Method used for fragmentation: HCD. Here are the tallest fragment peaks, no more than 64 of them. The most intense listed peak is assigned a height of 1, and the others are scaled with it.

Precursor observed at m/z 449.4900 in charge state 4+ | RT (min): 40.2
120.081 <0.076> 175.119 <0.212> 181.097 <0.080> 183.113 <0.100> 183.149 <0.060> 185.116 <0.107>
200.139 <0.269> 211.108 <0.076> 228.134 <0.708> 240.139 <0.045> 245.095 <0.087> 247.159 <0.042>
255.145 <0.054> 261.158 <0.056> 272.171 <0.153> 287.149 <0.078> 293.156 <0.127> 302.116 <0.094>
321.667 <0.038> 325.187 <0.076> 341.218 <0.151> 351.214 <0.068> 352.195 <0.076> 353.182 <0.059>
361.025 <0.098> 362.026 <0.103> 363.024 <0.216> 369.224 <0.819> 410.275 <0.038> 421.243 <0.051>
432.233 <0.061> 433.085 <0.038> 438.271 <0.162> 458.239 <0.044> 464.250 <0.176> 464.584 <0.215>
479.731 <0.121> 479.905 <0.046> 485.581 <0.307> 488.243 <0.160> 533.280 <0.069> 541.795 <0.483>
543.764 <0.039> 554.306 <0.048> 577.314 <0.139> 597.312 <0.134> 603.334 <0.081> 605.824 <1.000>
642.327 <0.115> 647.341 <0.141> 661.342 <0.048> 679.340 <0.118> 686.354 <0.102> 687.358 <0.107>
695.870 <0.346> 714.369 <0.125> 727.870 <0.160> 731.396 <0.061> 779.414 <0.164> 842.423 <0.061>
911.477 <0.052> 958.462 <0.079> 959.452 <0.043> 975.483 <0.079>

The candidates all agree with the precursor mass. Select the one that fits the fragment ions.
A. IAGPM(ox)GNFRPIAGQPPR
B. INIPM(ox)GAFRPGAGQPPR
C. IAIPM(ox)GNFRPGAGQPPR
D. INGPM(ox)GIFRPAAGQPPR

Candidate B. Matching b and y ions: 5 for A, 16 for B, 7 for C and 6 for D.

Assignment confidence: 0.99
Peak identities:
immonium F	120.081
y1	175.119
y3^2	185.116
a2	200.139
b2-17	211.108
b2	228.134
int(PM(ox))	245.095
y2-17	255.145
y2	272.171
int(PM(ox)G)	302.116
int(NIP)	325.187
b3	341.218
y3-18	351.214
y3-17	352.195
y3	369.224
a4	410.275
b4-17	421.243
int(GAFR)	432.233
b4	438.271
y14^3	485.581
y10-17^2	533.280
y10^2	541.795
y5	554.306
y11^2	577.314
y12-17^2	597.312
y12^2	605.824
b6	642.327
y13-64^2	647.341
y13^2	679.340
y14-64^2	695.870
y14^2	727.870
y8	779.414
b8-18	842.423